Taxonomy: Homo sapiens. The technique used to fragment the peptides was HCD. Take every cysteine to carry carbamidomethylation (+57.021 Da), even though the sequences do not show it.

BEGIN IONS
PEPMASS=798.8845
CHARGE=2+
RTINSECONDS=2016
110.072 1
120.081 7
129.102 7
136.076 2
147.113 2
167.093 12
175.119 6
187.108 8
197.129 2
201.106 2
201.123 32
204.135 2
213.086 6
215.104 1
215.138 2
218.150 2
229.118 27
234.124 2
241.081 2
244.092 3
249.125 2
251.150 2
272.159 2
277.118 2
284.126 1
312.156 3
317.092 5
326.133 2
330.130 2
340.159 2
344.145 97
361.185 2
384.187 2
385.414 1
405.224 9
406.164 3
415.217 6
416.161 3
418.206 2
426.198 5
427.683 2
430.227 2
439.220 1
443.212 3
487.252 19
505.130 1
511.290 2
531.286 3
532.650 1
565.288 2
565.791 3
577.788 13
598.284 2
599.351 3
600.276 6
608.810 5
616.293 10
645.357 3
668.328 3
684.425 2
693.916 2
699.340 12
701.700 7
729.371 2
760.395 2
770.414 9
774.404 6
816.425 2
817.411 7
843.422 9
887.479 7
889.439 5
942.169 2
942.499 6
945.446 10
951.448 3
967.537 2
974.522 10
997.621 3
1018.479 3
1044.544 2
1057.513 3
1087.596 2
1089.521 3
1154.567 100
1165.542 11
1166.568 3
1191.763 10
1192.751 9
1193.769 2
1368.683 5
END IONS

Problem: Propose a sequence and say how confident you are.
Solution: DIDVPDVNIEGPDAK (90%)

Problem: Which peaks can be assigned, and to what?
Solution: y1 (147.11), y2 (218.15), y4 (430.23), y5 (487.25), y6 (616.29), y7 (729.37), y8 (843.42), y9 (942.50), y10 (1057.51), y11 (1154.57), y11^2+ (577.79), b2 (229.12), b3 (344.15), b4 (443.21), y1-H2O (129.10), y6-H2O (598.28), b3-H2O (326.13), a2 (201.12), a4 (415.22), internal-DV-CO (187.11), internal-VP (197.13), internal-PD (213.09), internal-DV (215.10), internal-EGP (284.13), internal-DVP (312.16), internal-PDVN (426.20), internal-PDVNIE (668.33)

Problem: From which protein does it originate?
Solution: Neuroblast differentiation-associated protein AHNAK (AHNAK, Q09666), residues 4225 to 4239.

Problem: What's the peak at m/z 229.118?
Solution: Identity of m/z 229.118: b2 - the first 2 residues (DI), charge 1+.